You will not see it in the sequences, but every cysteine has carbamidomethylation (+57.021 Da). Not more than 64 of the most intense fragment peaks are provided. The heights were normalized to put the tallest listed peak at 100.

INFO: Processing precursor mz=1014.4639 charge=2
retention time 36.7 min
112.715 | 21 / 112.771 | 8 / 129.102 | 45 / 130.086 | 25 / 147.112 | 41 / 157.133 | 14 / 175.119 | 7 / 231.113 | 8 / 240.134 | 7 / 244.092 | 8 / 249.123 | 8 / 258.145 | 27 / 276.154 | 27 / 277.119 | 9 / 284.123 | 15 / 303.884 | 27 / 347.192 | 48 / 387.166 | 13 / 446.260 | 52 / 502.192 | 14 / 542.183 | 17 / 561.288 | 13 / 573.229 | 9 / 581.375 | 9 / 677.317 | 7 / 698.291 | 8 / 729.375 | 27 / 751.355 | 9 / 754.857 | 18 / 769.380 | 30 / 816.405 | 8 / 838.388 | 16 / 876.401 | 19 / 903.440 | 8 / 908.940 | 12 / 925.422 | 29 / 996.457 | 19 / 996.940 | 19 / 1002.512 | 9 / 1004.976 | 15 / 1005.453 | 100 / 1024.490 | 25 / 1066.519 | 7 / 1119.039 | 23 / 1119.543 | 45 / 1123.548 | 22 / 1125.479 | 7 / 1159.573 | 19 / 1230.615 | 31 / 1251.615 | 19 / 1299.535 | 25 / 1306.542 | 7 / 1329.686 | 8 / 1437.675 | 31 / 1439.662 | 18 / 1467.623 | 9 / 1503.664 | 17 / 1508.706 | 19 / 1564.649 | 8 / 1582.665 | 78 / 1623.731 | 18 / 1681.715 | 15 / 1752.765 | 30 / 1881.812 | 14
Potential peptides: none found

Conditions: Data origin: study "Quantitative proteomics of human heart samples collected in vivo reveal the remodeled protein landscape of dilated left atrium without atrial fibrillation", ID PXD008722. Sample organism: Homo sapiens. Experimental condition: material: right atrium biopsy; clinical group: mitral valve regurgitation; fraction: 10. The proteins underwent trypsin digestion. Peptides were fragmented with HCD and the spectra were recorded on Q Exactive.